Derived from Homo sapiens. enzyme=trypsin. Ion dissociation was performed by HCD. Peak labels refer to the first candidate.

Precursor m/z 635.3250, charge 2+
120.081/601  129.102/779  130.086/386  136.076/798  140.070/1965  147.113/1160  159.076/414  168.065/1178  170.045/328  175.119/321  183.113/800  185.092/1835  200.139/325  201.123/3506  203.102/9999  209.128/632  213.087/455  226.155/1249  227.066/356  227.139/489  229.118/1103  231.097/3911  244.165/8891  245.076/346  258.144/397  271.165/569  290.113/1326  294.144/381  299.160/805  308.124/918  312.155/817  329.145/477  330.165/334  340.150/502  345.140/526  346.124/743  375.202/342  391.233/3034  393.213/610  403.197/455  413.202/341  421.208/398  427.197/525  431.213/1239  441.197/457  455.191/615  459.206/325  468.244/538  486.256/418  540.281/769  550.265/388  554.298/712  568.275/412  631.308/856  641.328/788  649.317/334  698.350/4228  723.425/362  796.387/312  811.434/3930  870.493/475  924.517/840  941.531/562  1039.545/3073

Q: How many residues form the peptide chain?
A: A total of 11 residues.

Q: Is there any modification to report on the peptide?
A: Yes, as follows: deamidation on N3.

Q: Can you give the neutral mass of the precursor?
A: (m/z − 1.00728) × 2 = 1268.635 Da.

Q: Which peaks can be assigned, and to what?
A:
203.102  a2
244.165  y2
698.350  y6
811.434  y7
231.097  b2
201.123  int N[Deamidated]L-CO
1039.545  y9
391.233  y3
290.113  int GSY-H2O
226.155  y2-H2O
431.213  a4
147.113  y1
229.118  int N[Deamidated]L
308.124  int GSY
924.517  y8
136.076  Imm-Y
641.328  y5
129.102  y1-H2O
346.124  b3
554.298  y4
455.191  int GSYF
120.081  Imm-F
227.139  y2-NH3
441.197  b4-H2O
213.087  b2-H2O
421.208  int LGSY
258.144  int LGS
130.086  y1-NH3
227.066  int EN[Deamidated]-H2O
245.076  int EN[Deamidated]
459.206  b4

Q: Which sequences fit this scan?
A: TEN[Deamidated]LLGSYFPK [secure, 99%]

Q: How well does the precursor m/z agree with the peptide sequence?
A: The theoretical m/z is 635.3217, which gives an error of +5.2 ppm.

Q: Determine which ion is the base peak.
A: For m/z 203.102, the assignment is a2: the first 2 residues (TE), charge 1+, minus CO.

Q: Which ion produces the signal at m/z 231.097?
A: m/z 231.097 is due to b2, that is, the first 2 residues (TE), charge 1+.